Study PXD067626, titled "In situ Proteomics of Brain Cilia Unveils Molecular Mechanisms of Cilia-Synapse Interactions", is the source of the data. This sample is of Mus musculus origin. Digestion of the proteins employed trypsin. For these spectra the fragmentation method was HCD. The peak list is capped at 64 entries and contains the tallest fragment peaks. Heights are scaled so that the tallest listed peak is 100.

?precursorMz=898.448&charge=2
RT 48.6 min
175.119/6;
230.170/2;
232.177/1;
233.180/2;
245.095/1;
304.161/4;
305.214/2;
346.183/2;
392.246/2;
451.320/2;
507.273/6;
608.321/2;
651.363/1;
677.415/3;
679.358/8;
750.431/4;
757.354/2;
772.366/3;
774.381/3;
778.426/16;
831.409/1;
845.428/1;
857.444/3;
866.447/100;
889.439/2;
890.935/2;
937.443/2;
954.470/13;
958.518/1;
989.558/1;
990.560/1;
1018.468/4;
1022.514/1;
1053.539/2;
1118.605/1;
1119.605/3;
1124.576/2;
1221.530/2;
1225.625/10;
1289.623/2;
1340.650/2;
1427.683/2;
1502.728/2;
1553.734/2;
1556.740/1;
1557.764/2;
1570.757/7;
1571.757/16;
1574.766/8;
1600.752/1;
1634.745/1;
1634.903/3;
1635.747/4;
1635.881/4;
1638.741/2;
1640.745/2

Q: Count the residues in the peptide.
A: It has 13 residues.

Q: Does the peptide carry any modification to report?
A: Yes. To report: a TMTpro tag on the N-terminus and oxidation on M7.

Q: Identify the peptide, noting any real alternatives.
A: [TMTpro]-SDTAVPM[Oxidation]PLMEER
Reliability: confident
Other candidates: none

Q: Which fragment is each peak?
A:
175.119 y1
304.161 y2
305.214 whole tag
392.246 b1
507.273 b2
608.321 b3
651.363 a4
679.358 b4
750.431 a5
757.354 y6-NH3
774.381 y6
778.426 b5
866.447 precursor-CH4SO^2
889.439 precursor-H2O^2
954.470 y8-CH4SO
958.518 b7-CH4SO
1018.468 y8
1022.514 b7
1053.539 y9-CH4SO
1124.576 y10-CH4SO
1225.625 y11-CH4SO
1289.623 y11
1340.650 y12-CH4SO

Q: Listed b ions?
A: b1, b2, b3, b4, b5 and b7.

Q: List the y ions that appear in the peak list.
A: y1, y2, y6, y8 and y11.

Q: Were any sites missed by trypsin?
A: Missed cleavages: none.